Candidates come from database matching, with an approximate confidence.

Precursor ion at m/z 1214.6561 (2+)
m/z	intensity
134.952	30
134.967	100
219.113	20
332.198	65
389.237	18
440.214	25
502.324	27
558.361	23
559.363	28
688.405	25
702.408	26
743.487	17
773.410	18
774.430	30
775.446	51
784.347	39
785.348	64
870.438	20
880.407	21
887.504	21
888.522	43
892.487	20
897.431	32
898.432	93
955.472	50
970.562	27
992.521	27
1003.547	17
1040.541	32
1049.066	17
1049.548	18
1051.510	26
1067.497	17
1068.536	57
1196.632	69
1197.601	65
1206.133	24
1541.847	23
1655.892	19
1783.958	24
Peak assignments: [(219.11, "b2"), (332.20, "b3"), (389.24, "y3"), (502.32, "y4"), (773.41, "b8"), (870.44, "b9-NH3"), (892.49, "y17²⁺"), (898.43, "b18-H2O²⁺"), (955.47, "b19-NH3²⁺"), (992.52, "y19²⁺"), (1040.54, "y20-NH3²⁺"), (1049.07, "y20²⁺"), (1206.13, "prec-NH3²⁺"), (1541.85, "y14"), (1655.89, "y15"), (1783.96, "y17")]
Best candidate: AFLIAEGANGPTDVEAEKILLEK (probable)
Modified residues: none
Chemical formula: C109H178N26O36
Precursor mass error: +3.3 ppm
Bonds covered: 8 of 22
Protein's organism: Cellulophaga lytica
Order not fixed by the main ion series: A1-F2, A5-E6, G7-A8, G10-I19, L21-K23

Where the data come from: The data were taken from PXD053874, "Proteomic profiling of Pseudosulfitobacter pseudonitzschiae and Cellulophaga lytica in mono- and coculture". The study's record names Cellulophaga lytica and Pseudosulfitobacter pseudonitzschiae. Sample details: material: cells from agar colonies; medium: RMAR agar (1.2% agar). Digest: trypsin. Fragment spectra were generated by HCD and measured on Orbitrap Exploris 480.